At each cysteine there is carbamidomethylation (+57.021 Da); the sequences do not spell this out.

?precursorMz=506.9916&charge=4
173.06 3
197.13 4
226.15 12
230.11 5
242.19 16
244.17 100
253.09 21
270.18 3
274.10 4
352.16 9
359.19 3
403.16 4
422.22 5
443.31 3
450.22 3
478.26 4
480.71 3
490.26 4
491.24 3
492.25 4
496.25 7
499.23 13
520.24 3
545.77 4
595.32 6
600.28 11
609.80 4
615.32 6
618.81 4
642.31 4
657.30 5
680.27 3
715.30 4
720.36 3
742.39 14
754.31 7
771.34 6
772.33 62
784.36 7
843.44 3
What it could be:
  K[Formyl]LDQEM[Oxidation]EQLNHHTTTR: 35%
Peak assignments:
242.19 a2
270.18 b2
478.26 y4
490.26 y8 2+
545.77 y9-NH3 2+
609.80 y10-H2O 2+
615.32 y5
618.81 y10 2+
642.31 b5
771.34 b6-H2O
772.33 b6-NH3

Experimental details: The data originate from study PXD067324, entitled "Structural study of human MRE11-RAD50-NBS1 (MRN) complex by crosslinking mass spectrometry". The origin of the sample is Homo sapiens. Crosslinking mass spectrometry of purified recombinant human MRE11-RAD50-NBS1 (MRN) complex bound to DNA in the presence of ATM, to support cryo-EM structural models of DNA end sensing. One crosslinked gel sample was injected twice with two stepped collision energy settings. Recorded for this sample: material: purified recombinant MRN complex with ATM and DNA; strain: Expi293F (expression host); treatment: BS3 crosslinking with 80 bp dsDNA, ATP and ATM; extract: in-gel trypsin digest. Digestion of the proteins employed trypsin. Which instrument? Orbitrap Exploris 480. The software merged each recognised isotope cluster into one peak at charge 1.